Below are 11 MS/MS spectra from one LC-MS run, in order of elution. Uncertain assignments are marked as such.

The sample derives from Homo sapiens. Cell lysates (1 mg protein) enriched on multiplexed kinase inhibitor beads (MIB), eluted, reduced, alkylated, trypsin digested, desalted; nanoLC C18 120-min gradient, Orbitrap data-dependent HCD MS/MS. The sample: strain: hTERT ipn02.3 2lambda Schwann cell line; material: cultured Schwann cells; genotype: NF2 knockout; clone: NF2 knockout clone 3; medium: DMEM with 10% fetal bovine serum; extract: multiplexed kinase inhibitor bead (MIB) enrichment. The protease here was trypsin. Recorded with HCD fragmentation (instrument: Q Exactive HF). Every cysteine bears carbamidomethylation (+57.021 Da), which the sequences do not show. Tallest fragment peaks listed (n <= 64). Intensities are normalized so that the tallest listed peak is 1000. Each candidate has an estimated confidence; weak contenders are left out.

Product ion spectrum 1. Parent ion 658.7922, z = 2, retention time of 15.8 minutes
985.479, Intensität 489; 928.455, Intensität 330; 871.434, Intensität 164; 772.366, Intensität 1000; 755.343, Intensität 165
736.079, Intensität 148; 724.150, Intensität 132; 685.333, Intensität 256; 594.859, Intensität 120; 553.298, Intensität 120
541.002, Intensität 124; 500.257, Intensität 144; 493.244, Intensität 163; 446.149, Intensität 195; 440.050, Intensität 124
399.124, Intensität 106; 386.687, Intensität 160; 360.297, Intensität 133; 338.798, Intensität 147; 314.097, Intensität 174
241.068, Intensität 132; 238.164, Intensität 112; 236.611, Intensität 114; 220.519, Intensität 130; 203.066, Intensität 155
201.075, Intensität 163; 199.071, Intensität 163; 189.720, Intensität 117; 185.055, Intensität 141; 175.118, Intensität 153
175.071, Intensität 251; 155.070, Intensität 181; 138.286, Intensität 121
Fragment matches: a(2) (175.07), y(1) (175.12), b(2)-H2O (185.06), b(2) (203.07), b(3)-H2O (314.10), y(7)++ (386.69), b(5) (446.15), y(10)++ (493.24), y(4) (500.26), y(6) (685.33), y(7)-NH3 (755.34), y(7) (772.37), y(8) (871.43), y(9) (928.46), y(10) (985.48)
Leading candidate: DSEGGVSANHTSR (99%)
Formula: C50H81N19O23
Calculated mass: 1315.5753 Da
Precursor mass error: -4.1 ppm
Explained intensity: 62%
Bonds covered: 8 of 12
Residues whose order the peaks leave open: D1-S2, A8-N9, H10-S12

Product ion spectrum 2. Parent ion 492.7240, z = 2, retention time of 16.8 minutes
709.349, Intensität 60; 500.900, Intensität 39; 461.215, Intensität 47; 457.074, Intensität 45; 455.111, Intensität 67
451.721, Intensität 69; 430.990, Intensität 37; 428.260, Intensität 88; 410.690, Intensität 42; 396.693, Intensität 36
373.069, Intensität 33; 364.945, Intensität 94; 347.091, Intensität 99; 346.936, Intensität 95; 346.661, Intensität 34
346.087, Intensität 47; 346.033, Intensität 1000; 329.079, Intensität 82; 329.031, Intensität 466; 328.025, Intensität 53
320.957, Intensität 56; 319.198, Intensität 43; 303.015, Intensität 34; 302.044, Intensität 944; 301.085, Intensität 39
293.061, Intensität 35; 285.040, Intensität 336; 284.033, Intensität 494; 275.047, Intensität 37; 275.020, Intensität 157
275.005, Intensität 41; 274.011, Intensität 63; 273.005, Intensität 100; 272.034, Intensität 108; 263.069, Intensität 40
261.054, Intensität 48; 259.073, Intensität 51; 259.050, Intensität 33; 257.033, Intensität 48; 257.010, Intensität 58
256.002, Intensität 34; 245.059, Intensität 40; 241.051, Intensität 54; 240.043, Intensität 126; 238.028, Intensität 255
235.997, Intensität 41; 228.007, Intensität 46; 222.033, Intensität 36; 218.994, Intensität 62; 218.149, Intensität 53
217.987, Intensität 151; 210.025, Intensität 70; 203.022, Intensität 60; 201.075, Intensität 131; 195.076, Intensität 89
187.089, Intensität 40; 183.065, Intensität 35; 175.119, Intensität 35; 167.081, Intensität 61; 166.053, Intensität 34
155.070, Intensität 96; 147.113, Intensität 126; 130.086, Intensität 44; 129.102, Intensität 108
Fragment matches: y(1)-H2O (129.10), y(1)-NH3 (130.09), y(1) (147.11), y(2) (218.15), b(2)-NH3 (259.07), y(3) (319.20), y(6)-NH3++ (346.66), y(6) (709.35)
Leading candidate: QM[Oxidation]NFETAK (65%)

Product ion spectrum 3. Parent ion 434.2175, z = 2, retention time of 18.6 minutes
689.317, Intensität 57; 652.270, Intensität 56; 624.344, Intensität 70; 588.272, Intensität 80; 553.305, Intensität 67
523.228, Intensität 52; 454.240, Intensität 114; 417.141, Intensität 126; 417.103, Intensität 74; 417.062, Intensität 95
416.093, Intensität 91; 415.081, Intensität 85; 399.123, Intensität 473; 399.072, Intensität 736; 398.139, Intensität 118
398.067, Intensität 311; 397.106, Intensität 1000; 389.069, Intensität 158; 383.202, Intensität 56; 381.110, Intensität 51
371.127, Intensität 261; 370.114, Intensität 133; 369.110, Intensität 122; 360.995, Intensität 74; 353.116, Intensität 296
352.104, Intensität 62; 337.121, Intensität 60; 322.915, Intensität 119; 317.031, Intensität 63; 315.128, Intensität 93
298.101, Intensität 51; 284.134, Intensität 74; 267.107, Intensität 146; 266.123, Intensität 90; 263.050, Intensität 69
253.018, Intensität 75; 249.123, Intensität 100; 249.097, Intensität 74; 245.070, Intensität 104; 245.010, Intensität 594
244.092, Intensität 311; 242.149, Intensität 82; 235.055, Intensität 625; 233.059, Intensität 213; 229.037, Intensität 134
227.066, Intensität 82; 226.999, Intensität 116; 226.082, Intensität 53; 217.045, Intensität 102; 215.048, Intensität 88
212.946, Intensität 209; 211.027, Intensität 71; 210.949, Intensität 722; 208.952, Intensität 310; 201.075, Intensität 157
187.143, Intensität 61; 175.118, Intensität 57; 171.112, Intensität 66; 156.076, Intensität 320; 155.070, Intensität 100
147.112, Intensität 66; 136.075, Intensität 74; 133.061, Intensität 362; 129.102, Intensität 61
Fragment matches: y(1) (156.08), b(2)-H2O (226.08), b(2)-NH3 (227.07), b(2) (244.09), y(2)-H2O (266.12), y(2)-NH3 (267.11), y(2) (284.13), b(3)-NH3 (298.10), b(3) (315.13), y(3) (383.20), y(4) (454.24), y(5) (553.31), y(6) (624.34)
Leading candidate: DQAVAVQH (90%)
Formula: C36H58N12O13
Calculated mass: 866.4246 Da
Precursor mass error: -4.8 ppm
Explained intensity: 14%
Bonds covered: 6 of 7
Residues whose order the peaks leave open: D1-Q2

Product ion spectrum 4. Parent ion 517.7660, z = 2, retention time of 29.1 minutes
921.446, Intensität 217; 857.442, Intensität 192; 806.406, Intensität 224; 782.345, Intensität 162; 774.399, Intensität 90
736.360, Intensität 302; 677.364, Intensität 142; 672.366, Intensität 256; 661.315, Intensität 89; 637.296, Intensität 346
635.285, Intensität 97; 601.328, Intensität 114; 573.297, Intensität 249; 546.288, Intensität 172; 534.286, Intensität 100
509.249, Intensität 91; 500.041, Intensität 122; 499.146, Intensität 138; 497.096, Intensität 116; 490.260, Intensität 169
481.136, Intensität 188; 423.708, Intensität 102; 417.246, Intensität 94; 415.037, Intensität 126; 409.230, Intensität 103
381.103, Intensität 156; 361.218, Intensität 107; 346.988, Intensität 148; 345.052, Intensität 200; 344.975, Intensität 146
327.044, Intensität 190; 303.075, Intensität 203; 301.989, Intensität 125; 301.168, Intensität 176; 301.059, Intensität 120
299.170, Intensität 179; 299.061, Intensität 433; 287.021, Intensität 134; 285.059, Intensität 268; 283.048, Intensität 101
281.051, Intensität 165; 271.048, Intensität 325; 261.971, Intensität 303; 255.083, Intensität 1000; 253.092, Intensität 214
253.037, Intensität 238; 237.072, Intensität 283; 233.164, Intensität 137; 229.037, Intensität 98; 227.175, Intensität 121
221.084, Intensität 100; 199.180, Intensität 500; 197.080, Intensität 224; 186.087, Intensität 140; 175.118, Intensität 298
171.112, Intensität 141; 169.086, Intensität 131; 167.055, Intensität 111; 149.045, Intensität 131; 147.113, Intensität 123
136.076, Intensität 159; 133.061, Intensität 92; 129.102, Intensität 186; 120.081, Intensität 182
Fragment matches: b(2) (171.11), y(1) (175.12), b(3) (299.17), y(3) (361.22), y(7)-H2O++ (423.71), y(4) (490.26), precursor-NH3++ (509.25), y(5)-CH4SO (573.30), y(5) (637.30), y(6)-CH4SO (672.37), y(6) (736.36), y(8)-CH4SO (857.44), y(8) (921.45)
Leading candidate: LGQVM[Oxidation]ESVR (99%)
Formula: C42H75N13O15S
Calculated mass: 1033.5226 Da
Precursor mass error: -5.0 ppm
Explained intensity: 22%
Bonds covered: 7 of 8
Residues whose order the peaks leave open: S7-V8

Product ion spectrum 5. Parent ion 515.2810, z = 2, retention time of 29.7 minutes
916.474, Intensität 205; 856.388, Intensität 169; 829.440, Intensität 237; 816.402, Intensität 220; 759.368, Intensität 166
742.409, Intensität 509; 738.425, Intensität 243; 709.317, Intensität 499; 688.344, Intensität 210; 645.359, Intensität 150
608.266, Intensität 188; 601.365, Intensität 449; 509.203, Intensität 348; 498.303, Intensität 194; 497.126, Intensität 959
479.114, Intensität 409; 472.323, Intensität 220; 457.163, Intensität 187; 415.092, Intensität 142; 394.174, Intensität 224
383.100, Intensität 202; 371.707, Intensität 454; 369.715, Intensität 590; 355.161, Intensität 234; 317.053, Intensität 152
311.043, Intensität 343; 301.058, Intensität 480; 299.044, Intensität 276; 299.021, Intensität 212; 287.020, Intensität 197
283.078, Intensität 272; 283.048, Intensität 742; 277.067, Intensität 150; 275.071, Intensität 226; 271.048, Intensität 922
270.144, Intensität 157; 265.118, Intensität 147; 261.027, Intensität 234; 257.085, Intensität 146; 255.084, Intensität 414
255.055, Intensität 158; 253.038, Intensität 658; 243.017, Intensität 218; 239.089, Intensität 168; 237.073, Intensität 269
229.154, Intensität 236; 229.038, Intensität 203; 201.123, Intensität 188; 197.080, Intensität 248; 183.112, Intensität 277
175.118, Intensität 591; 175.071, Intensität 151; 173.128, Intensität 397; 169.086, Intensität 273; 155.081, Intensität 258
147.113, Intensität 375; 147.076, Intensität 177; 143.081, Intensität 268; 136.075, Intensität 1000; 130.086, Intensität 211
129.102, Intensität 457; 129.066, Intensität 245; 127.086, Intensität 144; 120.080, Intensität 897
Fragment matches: y(1)-H2O (129.10), y(1)-NH3 (130.09), y(1) (147.11), a(2) (173.13), b(2)-H2O (183.11), b(2) (201.12), b(3)-H2O (270.14), y(6)++ (371.71), y(4)-H2O (498.30), y(5) (645.36), y(6) (742.41), y(7) (829.44), y(8) (916.47)
Leading candidate: LSSPEQIQK (99%)
Formula: C44H76N12O16
Calculated mass: 1028.5502 Da
Precursor mass error: -2.7 ppm
Explained intensity: 19%
Bonds covered: 5 of 8
Residues whose order the peaks leave open: E5-Q8

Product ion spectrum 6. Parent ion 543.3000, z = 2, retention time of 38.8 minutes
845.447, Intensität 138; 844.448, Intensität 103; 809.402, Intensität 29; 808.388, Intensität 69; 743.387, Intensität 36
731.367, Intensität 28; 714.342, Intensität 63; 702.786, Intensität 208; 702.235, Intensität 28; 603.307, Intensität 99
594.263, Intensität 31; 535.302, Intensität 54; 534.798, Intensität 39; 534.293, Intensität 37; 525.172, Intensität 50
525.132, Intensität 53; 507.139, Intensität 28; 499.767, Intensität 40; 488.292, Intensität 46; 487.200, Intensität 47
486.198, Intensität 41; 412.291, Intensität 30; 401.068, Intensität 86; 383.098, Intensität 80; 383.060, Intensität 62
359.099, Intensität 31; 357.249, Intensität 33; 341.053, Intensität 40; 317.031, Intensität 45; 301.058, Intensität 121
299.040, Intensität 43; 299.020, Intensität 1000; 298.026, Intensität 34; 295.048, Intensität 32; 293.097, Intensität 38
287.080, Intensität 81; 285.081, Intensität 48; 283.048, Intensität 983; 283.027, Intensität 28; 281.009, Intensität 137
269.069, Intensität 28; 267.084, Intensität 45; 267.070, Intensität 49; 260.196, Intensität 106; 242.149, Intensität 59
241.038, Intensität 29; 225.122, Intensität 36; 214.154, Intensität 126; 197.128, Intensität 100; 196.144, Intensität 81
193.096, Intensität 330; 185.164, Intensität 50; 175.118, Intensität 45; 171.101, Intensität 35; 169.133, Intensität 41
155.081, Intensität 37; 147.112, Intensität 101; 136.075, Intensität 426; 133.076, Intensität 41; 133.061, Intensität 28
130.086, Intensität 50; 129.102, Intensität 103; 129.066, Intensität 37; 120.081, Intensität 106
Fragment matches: y(1)-H2O (129.10), y(1)-NH3 (130.09), y(1) (147.11), a(2) (214.15), b(2)-NH3 (225.12), b(2) (242.15), y(2) (260.20), precursor-H2O++ (534.29), precursor-H2O++ M+1 (534.80), y(6) (603.31), y(7)-NH3 (714.34), y(7) (731.37), b(8)-H2O (808.39), y(8) (844.45)
Leading candidate: QILQGNGDLK (85%)
Formula: C46H80N14O16
Calculated mass: 1084.5877 Da
Precursor mass error: -2.0 ppm
Explained intensity: 16%
Bonds covered: 5 of 9
Residues whose order the peaks leave open: Q1-I2, G5-D8

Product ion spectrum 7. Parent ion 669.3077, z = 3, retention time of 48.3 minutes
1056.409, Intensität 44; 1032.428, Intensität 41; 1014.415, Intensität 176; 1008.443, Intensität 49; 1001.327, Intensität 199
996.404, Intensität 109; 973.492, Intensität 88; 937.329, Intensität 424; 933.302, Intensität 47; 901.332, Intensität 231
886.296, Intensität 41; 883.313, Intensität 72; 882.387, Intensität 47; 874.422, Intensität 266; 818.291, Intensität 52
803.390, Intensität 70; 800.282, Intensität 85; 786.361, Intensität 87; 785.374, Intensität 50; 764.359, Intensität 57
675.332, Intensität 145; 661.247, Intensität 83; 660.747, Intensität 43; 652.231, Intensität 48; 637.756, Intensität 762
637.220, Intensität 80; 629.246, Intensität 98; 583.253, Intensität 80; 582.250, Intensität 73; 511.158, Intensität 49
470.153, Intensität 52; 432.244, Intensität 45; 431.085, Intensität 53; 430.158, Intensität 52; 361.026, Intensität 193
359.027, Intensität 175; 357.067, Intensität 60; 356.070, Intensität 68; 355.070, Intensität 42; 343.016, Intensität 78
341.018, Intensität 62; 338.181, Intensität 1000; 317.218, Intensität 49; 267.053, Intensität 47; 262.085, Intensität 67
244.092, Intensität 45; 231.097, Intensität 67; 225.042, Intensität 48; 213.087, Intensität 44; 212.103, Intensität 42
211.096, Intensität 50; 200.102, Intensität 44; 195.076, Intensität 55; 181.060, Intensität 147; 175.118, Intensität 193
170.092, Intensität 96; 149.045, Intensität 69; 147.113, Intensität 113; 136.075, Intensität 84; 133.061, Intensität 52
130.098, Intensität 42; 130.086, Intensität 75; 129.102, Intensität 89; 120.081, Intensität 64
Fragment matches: y(1)-H2O (129.10), y(1)-NH3 (130.09), Imm-Y (136.08), y(1) (147.11), a(2) (231.10), y(3) (317.22), internal NEDA (430.16), y(4) (432.24), b(6)-H2O (637.22), y(6) (675.33), y(7)-H2O (785.37), y(7)-NH3 (786.36), b(7)-H2O (800.28), y(7) (803.39), b(7) (818.29), y(8) (874.42), b(8)-H2O (901.33), y(9) (973.49), b(9)-H2O (1014.42), b(9) (1032.43)
Leading candidate: EEDSGHYTIVAQNEDAVK with an M+1 precursor (90%)
Formula: C84H129N23O34
Calculated mass: 2003.9072 Da
Explained intensity: 27%
Bonds covered: 8 of 17
Residues whose order the peaks leave open: E1-Y7, T8-I9, N13-E14, A16-V17

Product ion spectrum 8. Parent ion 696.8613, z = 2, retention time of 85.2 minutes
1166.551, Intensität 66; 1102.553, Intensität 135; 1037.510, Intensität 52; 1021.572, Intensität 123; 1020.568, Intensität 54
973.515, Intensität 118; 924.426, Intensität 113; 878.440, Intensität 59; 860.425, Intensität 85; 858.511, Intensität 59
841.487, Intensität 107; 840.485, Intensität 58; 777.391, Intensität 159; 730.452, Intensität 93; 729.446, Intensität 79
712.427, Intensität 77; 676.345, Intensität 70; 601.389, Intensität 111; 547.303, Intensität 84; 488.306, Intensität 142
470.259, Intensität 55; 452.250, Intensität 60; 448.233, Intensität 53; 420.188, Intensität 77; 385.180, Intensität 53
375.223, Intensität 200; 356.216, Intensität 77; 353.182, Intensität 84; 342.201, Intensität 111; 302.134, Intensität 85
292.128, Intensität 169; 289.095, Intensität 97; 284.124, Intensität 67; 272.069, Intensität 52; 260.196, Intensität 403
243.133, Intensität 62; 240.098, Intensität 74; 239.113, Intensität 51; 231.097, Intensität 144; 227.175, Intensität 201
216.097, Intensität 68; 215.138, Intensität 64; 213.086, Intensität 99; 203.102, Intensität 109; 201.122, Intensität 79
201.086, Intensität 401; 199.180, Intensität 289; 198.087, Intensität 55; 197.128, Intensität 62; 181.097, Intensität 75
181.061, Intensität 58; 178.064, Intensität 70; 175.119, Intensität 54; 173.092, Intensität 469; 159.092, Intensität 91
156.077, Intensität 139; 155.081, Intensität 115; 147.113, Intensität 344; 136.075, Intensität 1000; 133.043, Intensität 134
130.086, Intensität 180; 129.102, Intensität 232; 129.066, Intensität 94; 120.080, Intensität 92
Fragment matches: Imm-C(cam) (133.04), y(1) (175.12), a(2) (199.18), b(2) (227.18), b(3) (356.22), y(3) (448.23), y(4) (547.30), y(5) (676.35), y(6) (777.39), y(7)-CH4SO (860.43), y(7) (924.43), y(8)-CH4SO (973.52), y(8) (1037.51), y(9)-CH4SO (1102.55), y(9) (1166.55)
Leading candidate: LLELM[Oxidation]TEVLCR (90%)
Formula: C59H105N15O19S2
Calculated mass: 1391.7153 Da
Precursor mass error: -5.2 ppm
Explained intensity: 20%
Bonds covered: 8 of 10
Residues whose order the peaks leave open: L9-C10

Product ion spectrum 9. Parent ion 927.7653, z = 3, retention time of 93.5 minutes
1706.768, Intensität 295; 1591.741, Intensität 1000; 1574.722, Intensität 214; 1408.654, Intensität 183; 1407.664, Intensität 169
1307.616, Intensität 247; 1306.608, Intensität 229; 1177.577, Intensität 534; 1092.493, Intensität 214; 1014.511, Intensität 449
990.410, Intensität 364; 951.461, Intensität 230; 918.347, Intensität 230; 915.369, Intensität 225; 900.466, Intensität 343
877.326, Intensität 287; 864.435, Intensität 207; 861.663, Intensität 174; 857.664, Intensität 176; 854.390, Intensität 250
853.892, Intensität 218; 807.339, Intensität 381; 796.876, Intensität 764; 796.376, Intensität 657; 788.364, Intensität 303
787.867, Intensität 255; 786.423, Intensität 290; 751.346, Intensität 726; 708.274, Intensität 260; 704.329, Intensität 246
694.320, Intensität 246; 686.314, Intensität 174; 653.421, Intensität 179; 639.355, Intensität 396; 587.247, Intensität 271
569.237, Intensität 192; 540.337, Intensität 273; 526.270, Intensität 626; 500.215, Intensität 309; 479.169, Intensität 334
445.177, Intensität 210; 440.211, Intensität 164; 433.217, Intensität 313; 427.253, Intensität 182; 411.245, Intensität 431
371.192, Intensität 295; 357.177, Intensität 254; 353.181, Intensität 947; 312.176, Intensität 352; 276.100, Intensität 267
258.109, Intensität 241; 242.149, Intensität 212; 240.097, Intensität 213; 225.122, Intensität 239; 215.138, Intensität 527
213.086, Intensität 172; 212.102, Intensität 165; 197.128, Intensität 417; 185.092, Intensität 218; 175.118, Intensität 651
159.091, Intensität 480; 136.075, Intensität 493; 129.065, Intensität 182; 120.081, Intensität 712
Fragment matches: Imm-F (120.08), Imm-Y (136.08), y(1) (175.12), internal PS (185.09), internal DP (213.09), a(2) (215.14), b(2)-H2O (225.12), internal EQ-H2O (240.10), internal IQ (242.15), internal EQ (258.11), internal QM[Oxidation] (276.10), y(2) (312.18), b(3)-H2O (353.18), internal VEQ (357.18), b(3) (371.19), y(3) (411.25), b(4)-H2O (500.22), y(4) (526.27), b(5)-H2O (587.25), y(5) (639.36), b(6)-H2O (686.31), b(6) (704.33), y(6) (786.42), y(13)-NH3++ (787.87), y(13)-NH3++ M+1 (788.36), y(13)++ (796.38), y(13)++ M+1 (796.88), y(14)++ (853.89), y(14)++ M+1 (854.39), y(7) (900.47), y(8) (1014.51), y(9) (1177.58), y(10) (1306.61), y(10) M+1 (1307.62), y(11) (1407.66), y(13)-NH3 (1574.72), y(13) (1591.74), y(14) (1706.77)
Leading candidate: EIQM[Oxidation]SVEQIDPSTEYNNFIDVHR with an M+1 precursor (99%)
Formula: C119H182N32O43S
Calculated mass: 2779.2759 Da
Explained intensity: 67%
Bonds covered: 15 of 22
Residues whose order the peaks leave open: E1-Q3, M4-V6, E7-I9, P11-S12

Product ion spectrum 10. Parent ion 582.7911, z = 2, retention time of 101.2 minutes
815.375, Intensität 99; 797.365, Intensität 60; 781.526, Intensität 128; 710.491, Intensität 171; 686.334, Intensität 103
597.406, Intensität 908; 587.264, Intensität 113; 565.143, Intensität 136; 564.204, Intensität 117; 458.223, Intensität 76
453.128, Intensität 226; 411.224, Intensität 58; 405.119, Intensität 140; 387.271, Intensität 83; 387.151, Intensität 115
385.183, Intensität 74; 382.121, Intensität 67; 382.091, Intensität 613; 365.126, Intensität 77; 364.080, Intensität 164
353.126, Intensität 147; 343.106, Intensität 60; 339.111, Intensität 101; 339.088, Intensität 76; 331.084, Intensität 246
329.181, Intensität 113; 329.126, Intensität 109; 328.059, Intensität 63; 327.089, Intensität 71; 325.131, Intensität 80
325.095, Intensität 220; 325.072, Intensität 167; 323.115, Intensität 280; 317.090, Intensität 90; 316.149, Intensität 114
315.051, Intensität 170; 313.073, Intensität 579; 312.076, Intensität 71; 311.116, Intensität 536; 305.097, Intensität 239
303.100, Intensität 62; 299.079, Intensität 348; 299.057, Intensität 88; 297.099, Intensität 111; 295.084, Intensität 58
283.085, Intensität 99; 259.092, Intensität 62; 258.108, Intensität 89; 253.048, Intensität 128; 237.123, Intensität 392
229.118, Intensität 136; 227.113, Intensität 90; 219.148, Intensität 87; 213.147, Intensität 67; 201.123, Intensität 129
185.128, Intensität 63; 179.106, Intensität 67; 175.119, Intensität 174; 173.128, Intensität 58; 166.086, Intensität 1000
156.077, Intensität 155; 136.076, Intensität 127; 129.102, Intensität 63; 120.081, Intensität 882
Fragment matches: Imm-F (120.08), y(1) (166.09), a(2) (201.12), b(2) (229.12), y(2) (237.12), b(3) (316.15), internal SLQ (329.18), internal QEE (387.15), b(4)-H2O (411.22), internal ESLQ (458.22), b(6) (686.33), b(7)-H2O (797.37), b(7) (815.38)
Leading candidate: VESLQEEIAF (99%)
Formula: C52H81N11O19
Calculated mass: 1163.5710 Da
Precursor mass error: -2.9 ppm
Explained intensity: 28%
Bonds covered: 6 of 9
Residues whose order the peaks leave open: V1-E2, L4-E6

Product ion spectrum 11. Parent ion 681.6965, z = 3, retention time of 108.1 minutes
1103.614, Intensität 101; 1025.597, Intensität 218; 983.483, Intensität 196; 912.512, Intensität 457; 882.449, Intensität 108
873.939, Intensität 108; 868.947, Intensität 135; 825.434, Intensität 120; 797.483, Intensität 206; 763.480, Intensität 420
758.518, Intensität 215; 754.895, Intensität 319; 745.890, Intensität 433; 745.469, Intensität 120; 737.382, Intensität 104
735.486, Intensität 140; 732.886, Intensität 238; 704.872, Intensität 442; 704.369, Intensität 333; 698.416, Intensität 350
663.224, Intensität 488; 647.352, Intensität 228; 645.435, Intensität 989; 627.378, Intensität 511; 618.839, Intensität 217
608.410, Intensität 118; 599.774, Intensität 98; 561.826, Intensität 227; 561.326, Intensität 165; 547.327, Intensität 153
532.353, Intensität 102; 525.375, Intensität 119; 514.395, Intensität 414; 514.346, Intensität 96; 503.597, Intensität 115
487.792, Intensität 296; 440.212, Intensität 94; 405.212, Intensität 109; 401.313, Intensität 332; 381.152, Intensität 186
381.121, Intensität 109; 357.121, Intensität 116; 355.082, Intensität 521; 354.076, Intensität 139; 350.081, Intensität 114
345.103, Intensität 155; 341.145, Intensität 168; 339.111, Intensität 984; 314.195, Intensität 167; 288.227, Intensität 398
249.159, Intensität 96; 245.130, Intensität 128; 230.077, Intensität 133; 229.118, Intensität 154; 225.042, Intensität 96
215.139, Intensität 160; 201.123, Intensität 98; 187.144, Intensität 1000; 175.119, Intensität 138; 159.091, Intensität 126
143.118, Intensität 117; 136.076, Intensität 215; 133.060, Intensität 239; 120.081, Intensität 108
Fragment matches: Imm-Y (136.08), y(1) (175.12), a(2) (249.16), y(5)++ (314.20), b(3) (405.21), y(5) (627.38), y(6) (698.42), y(7) (797.48), y(8) (912.51), y(9) (1025.60)
Leading candidate: LYQSSPDQVIDVAPELLR (90%)
Formula: C91H147N23O30
Calculated mass: 2042.0684 Da
Precursor mass error: -0.4 ppm
Explained intensity: 16%
Bonds covered: 7 of 17
Residues whose order the peaks leave open: L1-Q3, S4-V9, P14-L17